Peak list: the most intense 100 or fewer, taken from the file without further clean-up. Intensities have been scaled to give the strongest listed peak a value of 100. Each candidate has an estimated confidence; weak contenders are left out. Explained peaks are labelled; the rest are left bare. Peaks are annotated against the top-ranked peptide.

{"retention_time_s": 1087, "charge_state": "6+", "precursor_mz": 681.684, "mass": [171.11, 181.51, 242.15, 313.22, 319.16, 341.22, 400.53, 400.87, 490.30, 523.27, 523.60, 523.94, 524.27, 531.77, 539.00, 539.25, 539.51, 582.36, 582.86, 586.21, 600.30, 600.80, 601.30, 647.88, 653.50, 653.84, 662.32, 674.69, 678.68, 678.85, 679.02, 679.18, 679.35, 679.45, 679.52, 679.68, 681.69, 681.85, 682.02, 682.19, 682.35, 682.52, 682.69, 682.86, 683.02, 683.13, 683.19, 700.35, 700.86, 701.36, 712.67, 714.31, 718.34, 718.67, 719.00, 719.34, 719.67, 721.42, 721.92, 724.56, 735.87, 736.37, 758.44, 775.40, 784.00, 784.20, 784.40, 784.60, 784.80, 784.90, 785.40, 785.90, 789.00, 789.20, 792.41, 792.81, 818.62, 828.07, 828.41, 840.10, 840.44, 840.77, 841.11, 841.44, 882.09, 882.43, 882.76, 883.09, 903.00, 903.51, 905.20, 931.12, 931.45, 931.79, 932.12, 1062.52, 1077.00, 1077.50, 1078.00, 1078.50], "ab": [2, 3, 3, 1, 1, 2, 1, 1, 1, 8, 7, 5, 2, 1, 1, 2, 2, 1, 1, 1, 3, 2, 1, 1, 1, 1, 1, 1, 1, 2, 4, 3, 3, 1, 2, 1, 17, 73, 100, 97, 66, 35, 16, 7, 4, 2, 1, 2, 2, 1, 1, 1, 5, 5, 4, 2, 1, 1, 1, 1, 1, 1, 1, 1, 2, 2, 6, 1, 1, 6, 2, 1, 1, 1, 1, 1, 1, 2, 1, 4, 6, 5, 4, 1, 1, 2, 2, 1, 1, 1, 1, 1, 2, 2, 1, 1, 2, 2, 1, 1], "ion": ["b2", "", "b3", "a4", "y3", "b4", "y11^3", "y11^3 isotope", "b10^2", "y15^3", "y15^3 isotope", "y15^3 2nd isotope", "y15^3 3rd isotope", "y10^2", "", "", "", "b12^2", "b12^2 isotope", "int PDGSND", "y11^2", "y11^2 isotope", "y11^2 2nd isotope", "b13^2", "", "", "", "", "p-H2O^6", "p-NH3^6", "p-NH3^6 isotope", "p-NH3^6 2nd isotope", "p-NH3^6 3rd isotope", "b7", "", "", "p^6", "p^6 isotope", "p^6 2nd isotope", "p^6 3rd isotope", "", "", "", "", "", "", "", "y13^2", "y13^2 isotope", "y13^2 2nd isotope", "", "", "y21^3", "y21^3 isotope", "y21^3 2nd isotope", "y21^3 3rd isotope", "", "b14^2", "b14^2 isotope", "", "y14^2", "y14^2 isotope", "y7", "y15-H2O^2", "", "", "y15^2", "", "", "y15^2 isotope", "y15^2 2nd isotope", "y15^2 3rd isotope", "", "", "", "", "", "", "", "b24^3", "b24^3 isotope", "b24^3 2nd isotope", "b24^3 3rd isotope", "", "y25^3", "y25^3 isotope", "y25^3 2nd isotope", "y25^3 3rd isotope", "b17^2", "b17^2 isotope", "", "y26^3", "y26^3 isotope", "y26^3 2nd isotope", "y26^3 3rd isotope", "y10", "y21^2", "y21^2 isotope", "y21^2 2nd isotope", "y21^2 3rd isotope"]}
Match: GLAVKPIKGDALMFYSLKPDGSNDPASLHGSC(cam)PTLKGDK - 0.99
Mods: carbamidomethylation on C32
Formula: C180H290N48O56S2
Calculated monoisotopic mass: 4084.0762 Da
Explained intensity: 72%
Backbone bonds with an ion: 17 of 38
Organism: Chlamydomonas reinhardtii
Observed mass: 4084.060 Da
Order taken from the database: G1-L2, K5-I7, K8-D10, A11-L12, Y15-L17, P19-D24, S27-L28, G30-C32, P33-K36, G37-K39

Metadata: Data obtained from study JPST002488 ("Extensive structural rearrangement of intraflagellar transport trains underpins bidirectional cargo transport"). The sample material stems from Chlamydomonas reinhardtii. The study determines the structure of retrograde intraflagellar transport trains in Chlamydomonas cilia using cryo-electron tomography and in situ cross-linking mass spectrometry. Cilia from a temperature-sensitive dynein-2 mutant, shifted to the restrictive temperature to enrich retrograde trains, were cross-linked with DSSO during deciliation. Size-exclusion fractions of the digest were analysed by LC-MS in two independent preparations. Sample details: strain: CC-4422 (dhc1b-3, mt+); genotype: dhc1b-3 temperature-sensitive dynein-2 heavy chain mutant; material: cilia; treatment: 34 °C for 10 hours, in situ DSSO cross-linking; medium: Tris-acetate-phosphate (TAP); extract: DSSO cross-linked peptides, size exclusion chromatography fraction; fraction: SEC A4. The proteins underwent trypsin digestion. Note that the instrument was Orbitrap Eclipse.